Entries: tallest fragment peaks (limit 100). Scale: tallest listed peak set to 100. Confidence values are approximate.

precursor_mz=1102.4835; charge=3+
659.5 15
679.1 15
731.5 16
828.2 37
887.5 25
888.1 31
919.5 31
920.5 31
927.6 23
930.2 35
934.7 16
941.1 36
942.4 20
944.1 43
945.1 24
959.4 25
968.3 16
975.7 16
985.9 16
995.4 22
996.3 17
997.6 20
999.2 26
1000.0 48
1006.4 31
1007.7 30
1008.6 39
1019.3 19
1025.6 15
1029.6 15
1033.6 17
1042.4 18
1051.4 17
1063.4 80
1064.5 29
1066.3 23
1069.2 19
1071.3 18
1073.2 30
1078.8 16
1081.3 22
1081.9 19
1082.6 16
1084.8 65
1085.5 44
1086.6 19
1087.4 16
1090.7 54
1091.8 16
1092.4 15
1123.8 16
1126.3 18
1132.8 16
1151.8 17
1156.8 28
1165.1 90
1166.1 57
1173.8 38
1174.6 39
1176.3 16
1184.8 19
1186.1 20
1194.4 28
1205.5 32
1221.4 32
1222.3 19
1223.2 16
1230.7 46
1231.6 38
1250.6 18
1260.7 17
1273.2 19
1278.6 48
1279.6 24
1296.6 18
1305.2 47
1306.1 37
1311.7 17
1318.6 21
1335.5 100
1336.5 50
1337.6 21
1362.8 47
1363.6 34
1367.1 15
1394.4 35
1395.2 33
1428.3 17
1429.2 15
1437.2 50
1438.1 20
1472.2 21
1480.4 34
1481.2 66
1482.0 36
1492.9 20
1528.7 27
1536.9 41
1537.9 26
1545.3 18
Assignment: ESESC(+45.99)DC(+45.99)LQGFQLTHSLGGGTGSGMGTLLISK (very likely, 90%)
Modified residues: methylthio (MMTS) blocking on C5 and methylthio (MMTS) blocking on C7; Elemental formula: C135H221N37O49S5; Mass error: -7.7 ppm; Share of listed intensity explained: 34%; Bonds covered: 18 of 31; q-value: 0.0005; Protein match: Tubulin beta chain (BEMITA_LOCUS14220, A0A9P0F9Z1); Location: 124-155; Protein's organism: Bemisia tabaci; Stretches of unproven order: E1-S2, E3-S4, Q9-Q12, T14-L17, G24-M25, G26-T27, S31-K32
Fragment annotation: 679.1 b6-H2O, 731.5 y7, 887.5 y19^2, 919.5 y9, 944.1 y20^2, 985.9 b17^2, 1006.4 y10, 1063.4 y11, 1064.5 y11 13C, 1069.2 b9-H2O, 1071.3 b20^2, 1174.6 y24^2, 1221.4 y13, 1222.3 y13 13C, 1230.7 y25^2, 1273.2 b11-H2O, 1278.6 y14, 1279.6 y14 13C, 1305.2 y26^2, 1318.6 y15-NH3, 1335.5 y15, 1336.5 y15 13C, 1362.8 y27^2, 1367.1 b27^2, 1437.2 y28^2, 1480.4 b29^2 or y29^2, 1536.9 b30^2, 1545.3 y30^2

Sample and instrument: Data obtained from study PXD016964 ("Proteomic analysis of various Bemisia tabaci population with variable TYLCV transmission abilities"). The material is from Bemisia tabaci. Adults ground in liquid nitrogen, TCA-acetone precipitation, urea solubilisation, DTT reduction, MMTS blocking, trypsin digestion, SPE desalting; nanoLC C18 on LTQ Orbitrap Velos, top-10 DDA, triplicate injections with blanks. Conditions of this sample: material: whole adult insects; medium: cotton seedlings. The digest was prepared with trypsin. Run on LTQ Orbitrap Velos. Fragments were measured at unit resolution, so match them within 0.5 m/z.